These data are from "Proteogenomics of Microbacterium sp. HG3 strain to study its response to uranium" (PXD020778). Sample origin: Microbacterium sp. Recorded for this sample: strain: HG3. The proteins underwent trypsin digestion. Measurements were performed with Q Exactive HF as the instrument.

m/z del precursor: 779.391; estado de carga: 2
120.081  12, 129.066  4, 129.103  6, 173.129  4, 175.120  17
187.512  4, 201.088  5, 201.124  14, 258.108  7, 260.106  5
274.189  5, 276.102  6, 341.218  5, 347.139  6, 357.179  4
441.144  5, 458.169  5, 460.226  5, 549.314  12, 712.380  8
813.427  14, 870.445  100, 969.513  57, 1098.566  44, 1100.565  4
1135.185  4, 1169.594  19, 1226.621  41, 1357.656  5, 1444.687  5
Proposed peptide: LSMGAEVGTYFQVR (very strong)
Modifications: none; Chemical formula: C69H108N18O21S; Explained intensity: 92%; Order taken from the database: F11-Q12
Assignments: 175.120 (y1) | 274.189 (y2) | 549.314 (y4) | 712.380 (y5) | 813.427 (y6) | 870.445 (y7) | 969.513 (y8) | 1098.566 (y9) | 1169.594 (y10) | 1226.621 (y11) | 1357.656 (y12) | 1444.687 (y13) | 201.124 (b2) | 460.226 (b5) | 173.129 (a2) | 129.066 (GA internal) | 201.088 (AE internal) | 258.108 (GAE internal) | 260.106 (MGA internal) | 276.102 (SMG internal) | 347.139 (SMGA internal) | 357.179 (GAEV internal) | 120.081 (imm(F))